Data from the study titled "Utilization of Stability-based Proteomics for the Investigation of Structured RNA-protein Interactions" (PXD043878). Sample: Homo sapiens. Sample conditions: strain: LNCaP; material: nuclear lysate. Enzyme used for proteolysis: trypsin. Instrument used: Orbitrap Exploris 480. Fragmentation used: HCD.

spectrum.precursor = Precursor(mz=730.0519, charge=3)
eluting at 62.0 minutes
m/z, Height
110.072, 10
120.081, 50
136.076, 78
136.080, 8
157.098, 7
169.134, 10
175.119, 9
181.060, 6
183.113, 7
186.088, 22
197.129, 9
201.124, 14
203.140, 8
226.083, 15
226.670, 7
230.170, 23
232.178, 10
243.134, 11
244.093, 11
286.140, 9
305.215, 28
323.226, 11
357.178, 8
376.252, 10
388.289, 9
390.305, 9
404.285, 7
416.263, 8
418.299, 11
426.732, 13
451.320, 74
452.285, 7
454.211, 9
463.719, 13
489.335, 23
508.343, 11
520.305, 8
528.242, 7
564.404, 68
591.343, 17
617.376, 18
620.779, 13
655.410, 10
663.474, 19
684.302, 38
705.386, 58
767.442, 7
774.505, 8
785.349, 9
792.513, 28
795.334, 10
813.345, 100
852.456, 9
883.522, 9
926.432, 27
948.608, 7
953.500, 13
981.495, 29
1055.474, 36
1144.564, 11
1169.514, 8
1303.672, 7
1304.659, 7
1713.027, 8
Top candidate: (+304.21)-C(+45.99)TEELENAGVEVLK(+304.21)
Reliability: 0.99
PTMs: a TMTpro tag on the N-terminus, methylthio (MMTS) blocking on C1 and a TMTpro tag on K14; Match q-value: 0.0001; Organism: Homo sapiens; Neutral mass: 2187.134 Da; Termini: one end was not made by the enzyme
Ion assignments: GVE internal 286.140, whole tag 305.215, LEN internal 357.178, y1 451.320, b1 454.211, y2 564.404, y3 663.474, b3 684.302, y4-H2O 774.505, a4 785.349, y4 792.513, b4-H2O 795.334, b4 813.345, b5 926.432, y6 948.608, b6 1055.474, b7 1169.514